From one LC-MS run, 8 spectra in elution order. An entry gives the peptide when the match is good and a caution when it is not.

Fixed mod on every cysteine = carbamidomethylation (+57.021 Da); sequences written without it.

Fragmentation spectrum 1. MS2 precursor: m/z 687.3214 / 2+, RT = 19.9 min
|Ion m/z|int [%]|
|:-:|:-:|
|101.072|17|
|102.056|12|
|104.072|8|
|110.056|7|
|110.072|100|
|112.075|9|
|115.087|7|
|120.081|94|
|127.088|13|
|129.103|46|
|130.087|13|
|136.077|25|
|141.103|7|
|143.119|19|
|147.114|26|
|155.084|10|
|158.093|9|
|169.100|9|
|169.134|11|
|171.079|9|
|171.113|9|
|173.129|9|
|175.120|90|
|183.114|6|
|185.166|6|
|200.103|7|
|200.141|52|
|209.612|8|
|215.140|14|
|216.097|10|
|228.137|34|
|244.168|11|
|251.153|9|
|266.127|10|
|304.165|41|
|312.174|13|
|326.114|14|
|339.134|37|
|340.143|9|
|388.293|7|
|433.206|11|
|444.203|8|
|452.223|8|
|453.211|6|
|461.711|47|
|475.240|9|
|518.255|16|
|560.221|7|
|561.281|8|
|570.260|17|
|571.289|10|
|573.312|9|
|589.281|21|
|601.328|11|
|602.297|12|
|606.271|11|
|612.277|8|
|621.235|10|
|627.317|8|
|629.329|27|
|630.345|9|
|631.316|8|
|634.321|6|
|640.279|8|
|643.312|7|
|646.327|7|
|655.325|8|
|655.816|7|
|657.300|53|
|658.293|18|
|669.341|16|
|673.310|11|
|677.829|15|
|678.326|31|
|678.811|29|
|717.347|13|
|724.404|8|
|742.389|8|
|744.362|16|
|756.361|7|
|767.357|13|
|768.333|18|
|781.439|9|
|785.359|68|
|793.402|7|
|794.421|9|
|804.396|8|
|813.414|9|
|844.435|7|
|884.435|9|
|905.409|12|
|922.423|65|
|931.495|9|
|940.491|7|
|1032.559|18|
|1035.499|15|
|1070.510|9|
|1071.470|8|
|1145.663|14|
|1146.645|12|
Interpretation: [Formyl]-YFLHQSHEER
Est. probability: 90%
Theoretical neutral mass: 1372.6160 Da | Precursor error: +8.9 ppm | Observed mass: 1372.628 Da
Assignments: 101.072 imm Q; 102.056 imm E; 110.072 imm H; 120.081 imm F; 136.077 imm Y; 158.093 y1-NH3; 175.120 y1; 251.153 internal-LH; 266.127 internal-HQ; 304.165 y2; 339.134 b2; 433.206 y3; 452.223 b3; 461.711 y7 2+; 518.255 y8 2+; 570.260 y4; 589.281 b4; 640.279 y5-NH3; 657.300 y5; 678.326 precursor-H2O 2+; 678.811 precursor-NH3 2+; 717.347 b5; 767.357 y6-H2O; 768.333 y6-NH3; 785.359 y6; 905.409 y7-NH3; 922.423 y7; 1035.499 y8

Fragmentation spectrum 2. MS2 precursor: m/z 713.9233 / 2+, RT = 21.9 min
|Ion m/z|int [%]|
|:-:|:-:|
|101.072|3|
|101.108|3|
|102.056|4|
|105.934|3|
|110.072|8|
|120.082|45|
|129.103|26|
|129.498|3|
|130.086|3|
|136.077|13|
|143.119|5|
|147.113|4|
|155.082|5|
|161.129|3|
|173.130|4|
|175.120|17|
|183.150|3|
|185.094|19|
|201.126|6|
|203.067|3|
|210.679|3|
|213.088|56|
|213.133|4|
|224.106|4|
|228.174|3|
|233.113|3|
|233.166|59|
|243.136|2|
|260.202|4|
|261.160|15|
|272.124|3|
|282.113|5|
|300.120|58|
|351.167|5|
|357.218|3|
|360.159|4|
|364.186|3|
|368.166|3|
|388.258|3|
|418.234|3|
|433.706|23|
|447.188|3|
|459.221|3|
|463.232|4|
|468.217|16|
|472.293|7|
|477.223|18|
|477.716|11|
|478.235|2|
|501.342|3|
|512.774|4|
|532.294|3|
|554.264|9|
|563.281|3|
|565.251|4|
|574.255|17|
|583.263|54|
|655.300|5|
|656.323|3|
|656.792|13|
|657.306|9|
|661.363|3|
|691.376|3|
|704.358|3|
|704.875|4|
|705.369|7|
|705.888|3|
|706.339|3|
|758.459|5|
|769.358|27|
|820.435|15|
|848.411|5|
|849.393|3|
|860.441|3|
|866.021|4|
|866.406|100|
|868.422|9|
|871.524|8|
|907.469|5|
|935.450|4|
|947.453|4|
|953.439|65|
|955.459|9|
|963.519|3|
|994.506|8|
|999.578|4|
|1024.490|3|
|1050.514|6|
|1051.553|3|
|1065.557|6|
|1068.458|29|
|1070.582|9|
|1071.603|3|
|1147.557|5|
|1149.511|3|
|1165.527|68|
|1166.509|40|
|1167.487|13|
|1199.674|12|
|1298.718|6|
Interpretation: not identified
Observed mass: 1425.832 Da

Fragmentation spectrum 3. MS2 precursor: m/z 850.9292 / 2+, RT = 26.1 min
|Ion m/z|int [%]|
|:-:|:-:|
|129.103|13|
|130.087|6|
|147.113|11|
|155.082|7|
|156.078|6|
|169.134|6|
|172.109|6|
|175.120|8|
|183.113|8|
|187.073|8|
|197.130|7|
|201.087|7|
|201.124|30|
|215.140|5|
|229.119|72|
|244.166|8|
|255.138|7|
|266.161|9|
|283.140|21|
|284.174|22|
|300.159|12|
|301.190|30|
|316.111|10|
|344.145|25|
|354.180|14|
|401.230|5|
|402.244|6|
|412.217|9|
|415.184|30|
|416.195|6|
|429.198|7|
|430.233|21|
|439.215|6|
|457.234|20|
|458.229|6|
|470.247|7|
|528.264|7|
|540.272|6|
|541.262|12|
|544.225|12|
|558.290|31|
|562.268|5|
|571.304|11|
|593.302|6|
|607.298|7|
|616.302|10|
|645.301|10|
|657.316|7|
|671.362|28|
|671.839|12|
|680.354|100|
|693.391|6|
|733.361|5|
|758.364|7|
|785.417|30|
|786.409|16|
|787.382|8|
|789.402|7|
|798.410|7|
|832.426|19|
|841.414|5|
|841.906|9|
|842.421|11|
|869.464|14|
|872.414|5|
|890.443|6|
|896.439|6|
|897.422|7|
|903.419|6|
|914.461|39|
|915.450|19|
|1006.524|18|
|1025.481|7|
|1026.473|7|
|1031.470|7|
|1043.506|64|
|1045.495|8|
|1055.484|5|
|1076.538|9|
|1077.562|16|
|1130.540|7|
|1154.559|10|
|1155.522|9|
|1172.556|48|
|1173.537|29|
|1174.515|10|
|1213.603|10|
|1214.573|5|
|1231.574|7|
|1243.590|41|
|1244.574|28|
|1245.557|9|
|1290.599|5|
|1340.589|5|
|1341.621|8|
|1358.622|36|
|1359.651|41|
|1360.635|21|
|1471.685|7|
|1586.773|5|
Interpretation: CVVPGQ[Ammonia-loss]AHAQVTWHK
Est. probability: 35%
Observed mass: 1699.844 Da
Assignments: 129.103 y1-H2O; 130.087 y1-NH3; 147.113 y1; 266.161 y2-H2O; 284.174 y2; 470.247 y3; 571.304 y4; 607.298 b12-H2O 2+; 616.302 b12 2+; 671.839 y12 2+; 798.410 y6; 841.906 precursor-H2O 2+; 842.421 precursor-NH3 2+; 869.464 y7; 903.419 b9; 1006.524 y8; 1031.470 b10; 1077.562 y9; 1130.540 b11; 1214.573 b12-NH3; 1231.574 b12

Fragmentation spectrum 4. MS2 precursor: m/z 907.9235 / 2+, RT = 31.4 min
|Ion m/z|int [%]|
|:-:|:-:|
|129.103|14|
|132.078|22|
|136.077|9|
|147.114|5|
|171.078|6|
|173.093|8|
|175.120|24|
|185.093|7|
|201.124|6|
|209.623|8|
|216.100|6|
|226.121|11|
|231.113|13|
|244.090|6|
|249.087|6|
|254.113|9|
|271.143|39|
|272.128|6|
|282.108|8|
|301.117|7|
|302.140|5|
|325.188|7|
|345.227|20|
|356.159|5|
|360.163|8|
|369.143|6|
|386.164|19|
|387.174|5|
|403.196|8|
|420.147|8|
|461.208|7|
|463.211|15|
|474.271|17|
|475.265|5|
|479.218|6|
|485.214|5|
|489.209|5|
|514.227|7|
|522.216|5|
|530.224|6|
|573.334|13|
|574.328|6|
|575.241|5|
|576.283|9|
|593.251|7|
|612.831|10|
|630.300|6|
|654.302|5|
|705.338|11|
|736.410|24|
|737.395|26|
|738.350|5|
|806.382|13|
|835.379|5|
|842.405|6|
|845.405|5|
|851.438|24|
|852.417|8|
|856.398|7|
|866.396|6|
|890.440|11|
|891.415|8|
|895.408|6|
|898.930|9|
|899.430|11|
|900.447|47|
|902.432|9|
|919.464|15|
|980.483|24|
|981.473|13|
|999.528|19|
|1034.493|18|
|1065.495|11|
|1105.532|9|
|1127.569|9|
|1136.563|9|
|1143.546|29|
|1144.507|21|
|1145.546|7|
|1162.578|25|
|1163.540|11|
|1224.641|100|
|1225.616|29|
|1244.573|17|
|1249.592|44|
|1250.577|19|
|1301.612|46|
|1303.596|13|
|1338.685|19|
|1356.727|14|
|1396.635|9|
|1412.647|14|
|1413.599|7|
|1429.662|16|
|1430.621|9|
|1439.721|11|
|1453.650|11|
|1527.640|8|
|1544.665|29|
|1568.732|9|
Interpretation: NK[Formyl]DQGTYEDYVEGLR
Est. probability: 45%
Competing matches: [Formyl]-NKDQGTYEDYVEGLR, probability 45%
The site of the modification is ambiguous.
Observed mass: 1813.832 Da
Assignments, taking the likeliest candidate: 136.077 imm Y; 175.120 y1; 254.113 b2-NH3; 271.143 b2; 301.117 internal-DQG; 345.227 y3; 369.143 b3-NH3; 386.164 b3; 474.271 y4; 514.227 b4; 573.334 y5; 654.302 b6-H2O; 736.410 y6; 835.379 b7; 851.438 y7; 898.930 precursor-H2O 2+; 899.430 precursor-H2O 2+ isotope; 980.483 y8; 1143.546 y9; 1244.573 y10; 1301.612 y11; 1412.647 y12-NH3; 1429.662 y12; 1527.640 b13; 1544.665 y13

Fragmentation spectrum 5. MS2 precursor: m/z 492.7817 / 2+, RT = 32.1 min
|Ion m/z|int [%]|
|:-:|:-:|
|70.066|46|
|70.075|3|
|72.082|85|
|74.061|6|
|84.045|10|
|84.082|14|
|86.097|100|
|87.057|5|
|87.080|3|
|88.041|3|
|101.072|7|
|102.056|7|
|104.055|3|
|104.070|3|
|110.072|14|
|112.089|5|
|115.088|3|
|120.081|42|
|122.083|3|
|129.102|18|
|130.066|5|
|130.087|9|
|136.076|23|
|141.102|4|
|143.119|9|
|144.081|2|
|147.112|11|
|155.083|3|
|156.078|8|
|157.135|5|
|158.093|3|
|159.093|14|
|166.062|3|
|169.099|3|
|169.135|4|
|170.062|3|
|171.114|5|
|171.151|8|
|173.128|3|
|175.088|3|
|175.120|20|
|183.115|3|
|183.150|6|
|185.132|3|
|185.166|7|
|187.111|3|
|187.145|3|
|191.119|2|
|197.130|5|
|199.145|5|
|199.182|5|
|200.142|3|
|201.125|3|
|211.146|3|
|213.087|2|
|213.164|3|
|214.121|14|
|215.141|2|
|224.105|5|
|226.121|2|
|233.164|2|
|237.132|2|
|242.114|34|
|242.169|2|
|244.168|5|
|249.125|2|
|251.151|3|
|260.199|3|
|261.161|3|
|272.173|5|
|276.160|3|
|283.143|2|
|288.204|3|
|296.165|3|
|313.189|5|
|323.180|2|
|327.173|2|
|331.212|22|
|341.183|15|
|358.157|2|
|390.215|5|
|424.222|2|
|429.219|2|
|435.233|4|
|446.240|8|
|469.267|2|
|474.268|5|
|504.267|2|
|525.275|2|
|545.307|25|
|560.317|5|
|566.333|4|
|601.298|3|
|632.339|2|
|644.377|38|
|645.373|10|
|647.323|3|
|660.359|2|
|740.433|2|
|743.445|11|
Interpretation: [Formyl]-NVVVVDGVR
Est. probability: 85%
Theoretical neutral mass: 983.5400 Da | Precursor error: +9.0 ppm | Observed mass: 983.549 Da
Assignments: 72.082 imm V; 87.057 imm N; 88.041 imm D; 112.089 imm R-NH3; 158.093 y1-NH3; 175.120 y1; 214.121 a2; 224.105 b2-H2O; 242.114 b2; 313.189 a3; 331.212 y3; 341.183 b3; 446.240 y4; 545.307 y5; 644.377 y6; 743.445 y7

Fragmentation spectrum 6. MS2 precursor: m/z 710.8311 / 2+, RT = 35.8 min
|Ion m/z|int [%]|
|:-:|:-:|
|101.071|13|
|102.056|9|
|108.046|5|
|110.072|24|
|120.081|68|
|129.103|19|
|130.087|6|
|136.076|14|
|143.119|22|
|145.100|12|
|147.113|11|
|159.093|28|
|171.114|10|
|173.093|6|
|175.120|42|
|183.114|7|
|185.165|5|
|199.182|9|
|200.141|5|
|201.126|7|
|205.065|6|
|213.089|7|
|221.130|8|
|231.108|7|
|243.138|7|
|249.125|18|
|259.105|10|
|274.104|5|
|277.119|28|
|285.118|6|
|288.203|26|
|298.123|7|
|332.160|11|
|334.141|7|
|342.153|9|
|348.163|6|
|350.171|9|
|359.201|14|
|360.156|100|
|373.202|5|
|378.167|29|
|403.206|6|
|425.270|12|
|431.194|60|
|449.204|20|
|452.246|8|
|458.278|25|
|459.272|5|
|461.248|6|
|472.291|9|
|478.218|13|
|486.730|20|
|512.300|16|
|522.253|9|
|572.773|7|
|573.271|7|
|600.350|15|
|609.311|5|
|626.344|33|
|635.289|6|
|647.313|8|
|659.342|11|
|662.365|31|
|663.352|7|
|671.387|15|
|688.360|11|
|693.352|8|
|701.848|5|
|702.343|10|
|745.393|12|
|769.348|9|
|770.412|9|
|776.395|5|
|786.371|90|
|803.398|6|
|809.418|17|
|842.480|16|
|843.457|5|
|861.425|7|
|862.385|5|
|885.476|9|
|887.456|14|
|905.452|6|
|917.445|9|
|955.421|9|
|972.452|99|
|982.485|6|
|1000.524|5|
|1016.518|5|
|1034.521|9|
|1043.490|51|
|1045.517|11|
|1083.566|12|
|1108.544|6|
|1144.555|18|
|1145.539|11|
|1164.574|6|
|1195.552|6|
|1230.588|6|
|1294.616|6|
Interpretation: no peptide assigned
Observed mass: 1419.648 Da

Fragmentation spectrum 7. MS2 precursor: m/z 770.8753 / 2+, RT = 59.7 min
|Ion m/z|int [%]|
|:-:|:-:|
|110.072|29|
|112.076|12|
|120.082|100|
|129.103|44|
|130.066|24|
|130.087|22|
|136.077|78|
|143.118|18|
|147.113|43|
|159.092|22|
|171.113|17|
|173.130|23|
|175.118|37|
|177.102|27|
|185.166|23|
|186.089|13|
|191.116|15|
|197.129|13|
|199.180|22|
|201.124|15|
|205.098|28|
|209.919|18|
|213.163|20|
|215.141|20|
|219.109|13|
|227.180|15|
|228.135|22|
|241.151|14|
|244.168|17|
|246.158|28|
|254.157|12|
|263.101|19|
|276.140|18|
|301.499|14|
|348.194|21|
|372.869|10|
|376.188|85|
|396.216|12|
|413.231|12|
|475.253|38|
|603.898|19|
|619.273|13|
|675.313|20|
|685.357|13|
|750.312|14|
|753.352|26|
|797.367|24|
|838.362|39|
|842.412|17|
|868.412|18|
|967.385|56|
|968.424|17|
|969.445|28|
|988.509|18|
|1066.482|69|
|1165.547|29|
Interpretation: [Formyl]-YALVVEYANEDAR
Est. probability: 85%
Theoretical neutral mass: 1539.7205 Da | Precursor error: +10.1 ppm | Observed mass: 1539.736 Da
Assignments: 136.077 imm Y; 175.118 y1; 246.158 y2; 263.101 b2; 348.194 a3; 376.188 b3; 475.253 b4; 675.313 y6; 685.357 b6-H2O; 838.362 y7; 1066.482 y9; 1165.547 y10

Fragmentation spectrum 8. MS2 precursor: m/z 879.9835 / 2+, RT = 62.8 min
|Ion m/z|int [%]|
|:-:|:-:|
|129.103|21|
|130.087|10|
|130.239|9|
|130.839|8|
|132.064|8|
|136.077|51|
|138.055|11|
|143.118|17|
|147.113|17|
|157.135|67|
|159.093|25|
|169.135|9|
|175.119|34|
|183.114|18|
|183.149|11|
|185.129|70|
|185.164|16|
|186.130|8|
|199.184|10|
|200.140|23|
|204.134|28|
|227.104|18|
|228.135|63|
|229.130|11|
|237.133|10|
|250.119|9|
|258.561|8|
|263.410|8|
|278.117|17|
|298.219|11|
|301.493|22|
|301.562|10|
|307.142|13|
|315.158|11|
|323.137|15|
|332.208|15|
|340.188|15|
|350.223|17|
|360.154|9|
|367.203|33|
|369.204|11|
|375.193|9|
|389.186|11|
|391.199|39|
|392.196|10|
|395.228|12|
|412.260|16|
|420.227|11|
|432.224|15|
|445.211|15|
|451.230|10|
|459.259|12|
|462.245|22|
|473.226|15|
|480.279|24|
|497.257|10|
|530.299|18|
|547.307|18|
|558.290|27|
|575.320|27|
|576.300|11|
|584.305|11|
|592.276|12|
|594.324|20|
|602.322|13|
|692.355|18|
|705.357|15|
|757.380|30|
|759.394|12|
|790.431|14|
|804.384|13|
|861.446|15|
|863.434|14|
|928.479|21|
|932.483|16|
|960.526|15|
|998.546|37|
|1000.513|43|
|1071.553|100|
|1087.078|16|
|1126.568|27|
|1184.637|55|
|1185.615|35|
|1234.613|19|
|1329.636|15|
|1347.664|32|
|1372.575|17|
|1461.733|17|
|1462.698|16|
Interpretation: AILNYIASK[Formyl]YNLYGK
Est. probability: 90%
Theoretical neutral mass: 1757.9352 Da | Precursor error: +9.8 ppm | Observed mass: 1757.952 Da
Assignments: 129.103 y1-H2O; 130.087 y1-NH3; 136.077 imm Y; 147.113 y1; 157.135 a2; 185.129 b2; 186.130 b2 isotope; 204.134 y2; 367.203 y3; 391.199 internal-LNY; 395.228 b4-NH3; 412.260 b4; 480.279 y4; 558.290 b5-NH3; 575.320 b5; 584.305 y10-NH3 2+; 594.324 y5; 757.380 y6; 1000.513 y8; 1071.553 y9; 1184.637 y10; 1461.733 y12

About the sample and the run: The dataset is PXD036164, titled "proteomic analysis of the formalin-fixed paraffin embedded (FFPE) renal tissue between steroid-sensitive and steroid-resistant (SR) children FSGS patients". Sample from Homo sapiens. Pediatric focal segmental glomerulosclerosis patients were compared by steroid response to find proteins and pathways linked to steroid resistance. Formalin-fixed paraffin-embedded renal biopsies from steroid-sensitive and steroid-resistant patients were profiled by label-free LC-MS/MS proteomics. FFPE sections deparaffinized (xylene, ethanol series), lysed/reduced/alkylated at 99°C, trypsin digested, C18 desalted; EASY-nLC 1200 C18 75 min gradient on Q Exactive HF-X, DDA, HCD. The sample: material: kidney biopsy, formalin-fixed paraffin-embedded; clinical group: focal segmental glomerulosclerosis (children). The digestion used trypsin. Tandem mass spectra were obtained by HCD.